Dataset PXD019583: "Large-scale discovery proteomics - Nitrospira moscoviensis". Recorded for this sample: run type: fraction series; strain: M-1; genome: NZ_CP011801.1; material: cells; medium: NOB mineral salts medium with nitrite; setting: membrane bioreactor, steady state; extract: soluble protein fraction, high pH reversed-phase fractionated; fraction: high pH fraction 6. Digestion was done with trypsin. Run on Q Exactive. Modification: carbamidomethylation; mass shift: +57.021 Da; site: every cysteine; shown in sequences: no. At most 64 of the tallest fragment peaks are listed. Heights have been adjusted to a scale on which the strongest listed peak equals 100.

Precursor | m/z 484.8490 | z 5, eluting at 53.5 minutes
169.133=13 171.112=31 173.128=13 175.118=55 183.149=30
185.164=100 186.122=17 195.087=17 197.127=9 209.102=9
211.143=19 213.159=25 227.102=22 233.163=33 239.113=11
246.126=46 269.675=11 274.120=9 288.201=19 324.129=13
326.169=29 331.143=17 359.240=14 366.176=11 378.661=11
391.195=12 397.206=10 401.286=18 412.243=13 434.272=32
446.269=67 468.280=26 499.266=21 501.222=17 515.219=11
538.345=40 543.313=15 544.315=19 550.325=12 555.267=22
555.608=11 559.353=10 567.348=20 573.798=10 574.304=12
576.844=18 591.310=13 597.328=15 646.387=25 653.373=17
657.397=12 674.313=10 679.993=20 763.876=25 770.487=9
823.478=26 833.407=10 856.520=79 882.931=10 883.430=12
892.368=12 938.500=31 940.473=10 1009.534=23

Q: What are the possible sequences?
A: LVAVCLTHGHADHADGLDHLLR
Certainty: secure, 99%

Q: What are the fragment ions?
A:
175.118 y1
288.201 y2
401.286 y3
538.345 y4
269.675 y4^2
653.373 y5
823.478 y7
412.243 y7^2
938.500 y8
1009.534 y9
573.798 y10^2
763.876 y14^2
555.267 y15^3
882.931 y16^2
679.993 y18^3
213.159 b2
185.164 a2
324.129 internal HAD
331.143 internal AVC
366.176 internal LDH
574.304 y10^2 13C
883.430 y16^2 13C
Likely interfering peptide: KLPEVAGAQGKPLSISALR, 4+, precursor 484.54. Ions: y3 359.240, y4 446.269, b4 468.280, y5 559.353, b5 567.348, y6 646.387, y8 856.520